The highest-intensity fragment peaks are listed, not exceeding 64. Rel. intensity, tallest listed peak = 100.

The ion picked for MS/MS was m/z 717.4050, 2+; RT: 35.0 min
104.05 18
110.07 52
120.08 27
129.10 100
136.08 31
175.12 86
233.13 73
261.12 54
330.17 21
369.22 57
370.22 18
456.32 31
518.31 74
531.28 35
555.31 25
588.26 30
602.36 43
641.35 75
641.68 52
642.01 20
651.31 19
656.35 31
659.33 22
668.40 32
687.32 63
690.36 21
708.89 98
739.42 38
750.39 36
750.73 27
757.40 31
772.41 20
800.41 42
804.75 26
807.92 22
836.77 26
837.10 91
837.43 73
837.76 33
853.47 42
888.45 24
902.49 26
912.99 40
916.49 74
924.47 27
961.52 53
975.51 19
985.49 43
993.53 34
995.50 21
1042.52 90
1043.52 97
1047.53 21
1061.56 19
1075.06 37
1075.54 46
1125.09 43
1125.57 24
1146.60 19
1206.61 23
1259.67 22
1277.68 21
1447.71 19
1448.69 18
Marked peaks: 175.12 is y1; 518.31 is y4; 690.36 is y6; 1277.68 is y11; 916.49 is b8; 1047.53 is b9; 1146.60 is b10; 1259.67 is b11; 708.89 is parent-NH3++; 104.05 is immonium M; 120.08 is immonium F
Interpretation: RVFELVGDMVLR (confidence 90%)
Precursor mass error: +6.5 ppm
Intensity explained: 19%
Cleavages seen: 6 of 11
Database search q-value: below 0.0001
Protein: Orotidine-5'-phosphate decarboxylase (Amuc_1223, B2URG3)
Species: Akkermansia muciniphila
Neutral mass: 1432.795 Da
Likely co-fragmented peptide: KITIPDPNNIGPMTTWPPR, 3+, precursor 716.71. Ions: 369.22 is y3; 456.32 is b4; 555.31 is y4; 656.35 is y5; 668.40 is b6; 757.40 is y6; 985.49 is y8; 993.53 is b9; 1042.52 is y9

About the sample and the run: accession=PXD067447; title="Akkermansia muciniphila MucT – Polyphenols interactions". Derived from Akkermansia muciniphila ATCC BAA-835. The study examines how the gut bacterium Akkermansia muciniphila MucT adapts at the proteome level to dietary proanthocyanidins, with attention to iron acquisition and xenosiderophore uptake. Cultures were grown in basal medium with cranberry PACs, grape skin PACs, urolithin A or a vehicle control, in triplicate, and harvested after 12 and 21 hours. The sample: strain: MucT (ATCC BAA-835); material: cells; medium: basal medium; treatment: vehicle control; time: 21 h. Digestion of the proteins employed trypsin. The fragmentation method was HCD, and the measurements were made on Orbitrap Exploris 480.